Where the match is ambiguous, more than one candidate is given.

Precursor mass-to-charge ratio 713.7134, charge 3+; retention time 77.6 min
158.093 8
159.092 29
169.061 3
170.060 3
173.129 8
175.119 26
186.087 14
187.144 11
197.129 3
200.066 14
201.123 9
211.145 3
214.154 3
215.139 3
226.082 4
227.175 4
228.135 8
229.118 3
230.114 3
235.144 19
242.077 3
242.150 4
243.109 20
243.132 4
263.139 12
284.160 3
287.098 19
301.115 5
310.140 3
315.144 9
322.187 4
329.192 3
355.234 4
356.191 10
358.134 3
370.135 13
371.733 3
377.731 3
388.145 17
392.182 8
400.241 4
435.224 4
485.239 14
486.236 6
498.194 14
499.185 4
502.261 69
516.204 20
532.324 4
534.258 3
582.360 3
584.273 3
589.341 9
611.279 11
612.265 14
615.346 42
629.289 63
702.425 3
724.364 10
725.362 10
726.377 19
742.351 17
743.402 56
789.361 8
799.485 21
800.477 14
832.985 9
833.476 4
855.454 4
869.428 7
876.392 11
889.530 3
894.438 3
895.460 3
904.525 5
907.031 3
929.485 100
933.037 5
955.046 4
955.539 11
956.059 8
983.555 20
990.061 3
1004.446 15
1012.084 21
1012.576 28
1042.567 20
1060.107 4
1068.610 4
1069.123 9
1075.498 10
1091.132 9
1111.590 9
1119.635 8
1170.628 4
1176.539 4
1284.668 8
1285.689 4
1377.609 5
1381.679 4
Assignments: y1 at 175.119; y4 at 502.261; y5 at 615.346; y6 at 743.402; y7 at 929.485; y8 at 1042.567; y9 at 1170.628; y10 at 1284.668; b2 at 287.098; b3 at 388.145; b4 at 516.204; b5 at 629.289; b7 at 855.454; y1-NH3 at 158.093; y4-NH3 at 485.239; y6-NH3 at 726.377; b3-H2O at 370.135; b4-H2O at 498.194; b5-H2O at 611.279; b5-NH3 at 612.265; b6-H2O at 724.364; LP internal at 211.145; QL-CO internal at 214.154; LL internal at 227.175; IN internal at 228.135; TQ internal at 230.114; QL internal at 242.150; NQ internal at 243.109; WQ internal at 315.144; QLL internal at 355.234; INQ internal at 356.191; W immonium at 159.092
Peptide call: [+57.0215]-DNTQLLINQLWQLPTER
Posterior probability: 0.65
Close rivals: D[+57.0215]NTQLLINQLWQLPTER (prob. 0.10)
The site of the modification is ambiguous.
Neutral mass: 2138.118 Da

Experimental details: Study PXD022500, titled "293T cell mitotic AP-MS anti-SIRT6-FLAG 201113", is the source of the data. The biological material was derived from Homo sapiens. The sample: strain: HEK293T; material: cells; treatment: paclitaxel (mitotic arrest); time: mitosis; medium: DMEM with 10% fetal bovine serum; extract: anti-FLAG immunoprecipitation, in-gel digest. Proteins were subjected to digestion with trypsin. Recorded with HCD fragmentation (instrument: Q Exactive HF).